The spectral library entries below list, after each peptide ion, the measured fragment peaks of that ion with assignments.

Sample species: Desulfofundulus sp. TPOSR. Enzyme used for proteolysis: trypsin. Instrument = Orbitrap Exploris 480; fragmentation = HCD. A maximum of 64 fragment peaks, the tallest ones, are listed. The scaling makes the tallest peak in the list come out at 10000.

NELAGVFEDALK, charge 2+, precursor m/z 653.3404
1341.594   633
1202.647   834
1201.609   969
1062.587   5562 = y10
949.505   9321 = y9
878.466   7705 = y8
821.449   1156 = y7
723.374   1051
722.380   4199 = y6
635.288   1031
619.275   977
575.300   1311 = y5
554.233   732
548.264   665
472.225   3403
460.225   864
446.266   1042 = y4
441.218   2717
428.215   550 = b4
407.160   1353
357.178   6177 = b3
350.138   678
344.130   2795
340.153   1257 = b3-NH3
331.237   1149 = y3
310.178   2617
304.166   1218 = GVF internal
292.131   640
260.145   2177
247.995   591
247.146   982 = VF internal
244.094   10000 = b2
235.110   583
226.082   2622 = b2-H2O
221.094   1525
219.151   2008 = VF-CO internal
216.098   4358 = a2
213.088   3250
199.073   1017
185.130   689 = LA internal
183.151   790
169.098   769
157.135   687 = LA-CO internal
147.114   1084 = y1
136.077   1962
129.103   5571 = y1-H2O
120.081   2869 = immonium F
120.071   593
104.053   579
102.056   1040 = immonium E
Est. probability: 0.99